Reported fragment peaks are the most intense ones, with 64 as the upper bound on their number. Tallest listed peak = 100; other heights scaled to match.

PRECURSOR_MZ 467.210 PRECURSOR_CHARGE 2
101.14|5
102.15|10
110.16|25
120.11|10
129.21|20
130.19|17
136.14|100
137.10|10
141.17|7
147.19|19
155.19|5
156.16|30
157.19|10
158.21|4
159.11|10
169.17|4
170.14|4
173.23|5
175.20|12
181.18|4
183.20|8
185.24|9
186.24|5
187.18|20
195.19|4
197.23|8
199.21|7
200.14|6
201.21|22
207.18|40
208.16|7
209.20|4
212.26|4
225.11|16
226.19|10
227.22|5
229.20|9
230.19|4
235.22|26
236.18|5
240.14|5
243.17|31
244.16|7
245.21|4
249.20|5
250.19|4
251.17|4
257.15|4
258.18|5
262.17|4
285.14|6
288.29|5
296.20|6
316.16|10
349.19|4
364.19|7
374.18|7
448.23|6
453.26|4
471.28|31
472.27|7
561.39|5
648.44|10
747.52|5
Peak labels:
mz,ion
156.16,y1
243.17,y2
374.18,y3
471.28,y4
235.22,b2
364.19,b3
225.11,y2-18
453.26,y4-18
207.18,a2
110.16,immonium H
472.27,y4 isotope
Plausible peptides: {"YAEVPMSH": "99%"}
Calculated monoisotopic mass: 932.4062 Da; Backbone bonds with an ion: 6 of 7; Taxon: Apis mellifera; Cleavage: one end was not made by the enzyme; Stretches of unproven order: Y1-A2

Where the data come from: In terms of species, the sample is from Apis mellifera. Sample conditions: material: hemocytes; extract: cell-surface tryptic shaving peptides. Enzyme: trypsin. MS instrument: Orbitrap Exploris 240 | fragmentation: HCD. The fragment scans are low resolution (about ±0.5 m/z).